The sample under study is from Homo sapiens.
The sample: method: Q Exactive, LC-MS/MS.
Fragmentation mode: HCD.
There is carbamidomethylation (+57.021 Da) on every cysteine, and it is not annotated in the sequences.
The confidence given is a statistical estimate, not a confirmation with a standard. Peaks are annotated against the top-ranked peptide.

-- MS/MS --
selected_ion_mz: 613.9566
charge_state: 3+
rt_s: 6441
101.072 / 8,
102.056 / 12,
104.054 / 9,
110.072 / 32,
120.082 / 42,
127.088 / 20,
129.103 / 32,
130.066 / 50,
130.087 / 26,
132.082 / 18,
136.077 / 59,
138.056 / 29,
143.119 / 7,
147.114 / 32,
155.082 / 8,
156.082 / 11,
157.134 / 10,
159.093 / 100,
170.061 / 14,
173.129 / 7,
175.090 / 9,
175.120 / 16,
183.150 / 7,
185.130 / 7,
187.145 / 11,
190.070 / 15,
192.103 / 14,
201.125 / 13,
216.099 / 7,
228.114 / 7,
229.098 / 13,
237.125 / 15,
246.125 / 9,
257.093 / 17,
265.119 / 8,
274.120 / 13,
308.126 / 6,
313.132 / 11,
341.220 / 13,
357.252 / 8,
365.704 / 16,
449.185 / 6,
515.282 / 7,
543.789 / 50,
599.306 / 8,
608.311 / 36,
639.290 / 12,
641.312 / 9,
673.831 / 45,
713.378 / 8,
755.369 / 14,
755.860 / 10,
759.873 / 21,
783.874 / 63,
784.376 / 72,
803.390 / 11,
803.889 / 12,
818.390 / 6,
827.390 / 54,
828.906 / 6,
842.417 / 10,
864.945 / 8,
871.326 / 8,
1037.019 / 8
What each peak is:
ion	m/z
y1	175.120
y7(2+)	365.704
y10(2+)	515.282
y11(2+)	543.789
y12(2+)	608.311
y13(2+)	673.831
y14(2+)	755.369
y15(2+)	783.874
y16(2+)	827.390
b2	274.120
y7-NH3	713.378
y8-NH3	842.417
y12-H2O(2+)	599.306
y16-H2O(2+)	818.390
b3-H2O	313.132
a2	246.125
internal SGY	308.126
imm(E)	102.056
imm(M)	104.054
imm(Y)	136.077
imm(W)	159.093
y15(2+) M+1	784.376
Suggested sequence: WSGYMEGAVEAGERAAR (99%)
PTMs: none
Formula: C78H118N24O26S
Mass error: +6.0 ppm
Precursor neutral mass: 1838.848 Da
Order taken from the database: A8-E10, A11-A16